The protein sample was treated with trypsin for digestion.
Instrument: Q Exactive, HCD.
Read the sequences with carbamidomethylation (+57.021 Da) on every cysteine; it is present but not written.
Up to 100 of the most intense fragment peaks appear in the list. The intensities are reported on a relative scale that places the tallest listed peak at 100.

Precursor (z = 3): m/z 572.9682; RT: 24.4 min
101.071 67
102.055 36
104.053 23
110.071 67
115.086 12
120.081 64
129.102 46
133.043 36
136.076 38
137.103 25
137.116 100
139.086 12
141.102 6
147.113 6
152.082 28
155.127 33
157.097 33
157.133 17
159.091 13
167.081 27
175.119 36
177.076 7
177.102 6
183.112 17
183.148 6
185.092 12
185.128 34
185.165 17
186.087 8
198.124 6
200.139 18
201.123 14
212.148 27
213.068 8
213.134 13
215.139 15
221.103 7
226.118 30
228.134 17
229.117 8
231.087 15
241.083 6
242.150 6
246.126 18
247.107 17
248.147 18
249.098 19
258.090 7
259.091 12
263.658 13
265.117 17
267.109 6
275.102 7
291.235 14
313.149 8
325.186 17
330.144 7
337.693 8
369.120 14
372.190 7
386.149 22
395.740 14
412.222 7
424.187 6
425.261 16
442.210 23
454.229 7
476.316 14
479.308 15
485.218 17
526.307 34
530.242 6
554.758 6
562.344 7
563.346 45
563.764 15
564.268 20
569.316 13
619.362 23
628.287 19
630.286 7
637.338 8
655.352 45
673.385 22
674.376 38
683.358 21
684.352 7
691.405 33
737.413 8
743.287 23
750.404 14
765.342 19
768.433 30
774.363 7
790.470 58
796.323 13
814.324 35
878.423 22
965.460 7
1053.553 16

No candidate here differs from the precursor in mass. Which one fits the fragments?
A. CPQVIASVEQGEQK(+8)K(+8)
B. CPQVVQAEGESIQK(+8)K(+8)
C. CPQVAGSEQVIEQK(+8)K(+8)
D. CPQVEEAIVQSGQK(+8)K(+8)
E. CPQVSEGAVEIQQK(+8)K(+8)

Candidate D, CPQVEEAIVQSGQK(+8)K(+8). How many b and y ions does each candidate match? 5 for A, 5 for B, 5 for C, 11 for D and 5 for E.

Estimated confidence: 99%
Interpreted peaks: y1-H2O at 137.12; immonium Q at 101.07; y7 at 790.47; y5 at 563.35; y6-NH3 at 674.38; a1 at 133.04; immonium E at 102.06; b7 at 814.32; y6 at 691.41; y1 at 155.13; y6-H2O at 673.39; b3 at 386.15; b4 at 485.22; internal-PQV at 325.19; y2 at 291.24; y7^2 at 395.74; b3-NH3 at 369.12; y4 at 476.32; b7-H2O at 796.32; y6-NH3^2 at 337.69; internal-PQVE at 454.23; b2 at 258.09